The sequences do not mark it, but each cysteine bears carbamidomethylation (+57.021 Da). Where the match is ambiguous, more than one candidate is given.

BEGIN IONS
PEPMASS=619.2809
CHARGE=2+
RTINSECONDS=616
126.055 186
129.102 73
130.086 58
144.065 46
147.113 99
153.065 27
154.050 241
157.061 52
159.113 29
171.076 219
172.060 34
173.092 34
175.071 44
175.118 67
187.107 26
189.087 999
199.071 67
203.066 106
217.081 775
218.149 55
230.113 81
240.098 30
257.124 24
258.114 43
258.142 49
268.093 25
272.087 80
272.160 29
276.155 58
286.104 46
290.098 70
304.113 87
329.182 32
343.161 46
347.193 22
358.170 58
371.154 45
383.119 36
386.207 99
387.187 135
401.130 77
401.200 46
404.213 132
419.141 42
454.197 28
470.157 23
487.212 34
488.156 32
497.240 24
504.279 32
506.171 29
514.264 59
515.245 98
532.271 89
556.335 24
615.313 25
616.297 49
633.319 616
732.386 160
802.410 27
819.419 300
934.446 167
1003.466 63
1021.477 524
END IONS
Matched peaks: y1 +K (147.113) | y2 +E (276.155) | y3 +Q (404.213) | y4 +Q (532.271) | y5 +T (633.319) | y6 +V (732.386) | y7 +S (819.419) | y8 +D (934.446) | y9 +S (1021.477) | b2 +SE (217.081) | b3 +S (304.113) | b4 +D (419.141) | b5 +S (506.171) | y1-H2O (129.102) | y1-NH3 (130.086) | y2-H2O (258.142) | y3-H2O (386.207) | y3-NH3 (387.187) | y4-H2O (514.264) | y4-NH3 (515.245) | y5-H2O (615.313) | y5-NH3 (616.297) | y9-H2O (1003.466) | b2-H2O (199.071) | b3-H2O (286.104) | b4-H2O (401.130) | b5-H2O (488.156) | a2 (189.087) | int SV-CO (159.113) | int SD-CO (175.071) | int SV (187.107) | int SD (203.066) | int TQ (230.113) | int QQ (257.124) | int SDS-H2O (272.087) | int SDS (290.098) | int VTQ (329.182) | int TQQ (358.170) | int TQQE (487.212)
Peptide call: SESDSVTQQEK (confidence 0.99)
Modified residues: none; Chemical formula: C48H80N14O24; Theoretical neutral mass: 1236.5470 Da; Error: +0.2 ppm; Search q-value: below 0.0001; Measured neutral mass: 1236.547 Da

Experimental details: Peptides were produced with trypsin as the protease. Fragmentation was carried out by HCD, with Q Exactive as the instrument.